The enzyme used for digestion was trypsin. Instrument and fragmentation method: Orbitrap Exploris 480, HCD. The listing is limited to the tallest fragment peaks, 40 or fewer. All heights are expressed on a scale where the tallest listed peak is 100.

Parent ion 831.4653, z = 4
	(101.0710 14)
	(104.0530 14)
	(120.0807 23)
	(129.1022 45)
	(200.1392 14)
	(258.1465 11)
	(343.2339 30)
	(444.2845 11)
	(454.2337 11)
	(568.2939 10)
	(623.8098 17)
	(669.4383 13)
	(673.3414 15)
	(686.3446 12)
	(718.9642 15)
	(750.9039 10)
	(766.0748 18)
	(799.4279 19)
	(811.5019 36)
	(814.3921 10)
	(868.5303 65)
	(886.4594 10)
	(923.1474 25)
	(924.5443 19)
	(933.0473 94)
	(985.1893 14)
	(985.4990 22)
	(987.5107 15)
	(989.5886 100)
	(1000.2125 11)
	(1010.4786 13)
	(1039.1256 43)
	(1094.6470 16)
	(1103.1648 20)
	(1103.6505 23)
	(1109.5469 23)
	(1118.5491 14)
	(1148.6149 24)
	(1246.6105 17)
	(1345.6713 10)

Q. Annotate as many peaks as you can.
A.
343.2339 → y3 +PVK
444.2845 → y4 +T
669.4383 → y12^2
718.9642 → y13^2 +V
811.5019 → y15^2 +GQ
868.5303 → y16^2 +N
933.0473 → y17^2 +E
989.5886 → y18^2 +L
1039.1256 → y19^2 +V
1103.1648 → y20^2 +Q
200.1392 → b2 +AK
686.3446 → b7
799.4279 → b8 +I
886.4594 → b9 +S
987.5107 → b10 +T
1118.5491 → b11 +M
1246.6105 → b12 +Q
623.8098 → b12^2
1345.6713 → b13 +V
673.3414 → b13^2
129.1022 → y1-18
924.5443 → y17-17^2
1094.6470 → y20-17^2
101.0710 → imm. Q
104.0530 → imm. M

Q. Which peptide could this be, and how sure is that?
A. AKTGAEQISTMQVLENGQVVLIRLEGITPVK
Estimated confidence: very strong, 99%

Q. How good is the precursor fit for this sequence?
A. The deviation from the calculated m/z of 831.4655 is -0.3 ppm.

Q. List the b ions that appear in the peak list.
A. b2, b7, b8, b9, b10, b11, b12 and b13.

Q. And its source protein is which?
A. Uncharacterized protein (Amuc_1599, B2ULN2), residues 372 to 402.